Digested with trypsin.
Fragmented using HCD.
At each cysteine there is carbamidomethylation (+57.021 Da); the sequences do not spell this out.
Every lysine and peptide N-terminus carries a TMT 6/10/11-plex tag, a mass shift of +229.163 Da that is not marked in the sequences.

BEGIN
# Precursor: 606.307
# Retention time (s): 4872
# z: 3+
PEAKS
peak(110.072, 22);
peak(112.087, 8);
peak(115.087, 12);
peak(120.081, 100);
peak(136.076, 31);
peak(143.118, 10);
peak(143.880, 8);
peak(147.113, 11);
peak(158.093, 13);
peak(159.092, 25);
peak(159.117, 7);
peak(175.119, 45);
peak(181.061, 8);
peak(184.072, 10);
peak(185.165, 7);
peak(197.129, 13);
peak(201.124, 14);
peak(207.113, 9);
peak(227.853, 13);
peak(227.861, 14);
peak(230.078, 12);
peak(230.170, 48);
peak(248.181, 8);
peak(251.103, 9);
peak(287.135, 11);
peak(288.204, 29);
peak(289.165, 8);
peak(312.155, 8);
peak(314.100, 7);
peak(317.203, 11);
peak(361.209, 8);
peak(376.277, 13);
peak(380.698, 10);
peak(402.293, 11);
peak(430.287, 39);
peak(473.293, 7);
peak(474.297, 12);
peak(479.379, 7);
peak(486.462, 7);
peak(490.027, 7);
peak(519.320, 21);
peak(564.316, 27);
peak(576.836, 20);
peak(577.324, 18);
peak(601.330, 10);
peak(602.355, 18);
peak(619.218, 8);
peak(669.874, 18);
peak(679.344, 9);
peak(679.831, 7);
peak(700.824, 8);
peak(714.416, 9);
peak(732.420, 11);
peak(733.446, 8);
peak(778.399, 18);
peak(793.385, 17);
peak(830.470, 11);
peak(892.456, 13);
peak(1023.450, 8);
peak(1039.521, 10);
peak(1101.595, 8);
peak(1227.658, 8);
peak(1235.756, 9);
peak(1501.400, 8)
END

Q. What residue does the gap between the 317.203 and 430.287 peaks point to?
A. The peaks are 113.084 apart, matching leucine or isoleucine (L/I) with residue mass 113.084.

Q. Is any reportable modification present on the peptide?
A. The answer is yes: oxidation on M3.

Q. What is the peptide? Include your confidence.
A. SIM(+15.99)NSFVNDIFER 0.99

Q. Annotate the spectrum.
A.
175.119	y1
564.316	y4
679.344	y5
793.385	y6
892.456	y7
1039.521	y8
317.203	b1
430.287	b2
577.324	b3
778.399	b5
158.093	y1-17
287.135	y2-17
402.293	a2
112.087	imm. R-17
120.081	imm. F
230.170	cleaved tag

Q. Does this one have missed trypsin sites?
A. Missed sites: 0.

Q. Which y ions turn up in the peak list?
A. y1, y4, y5, y6, y7 and y8.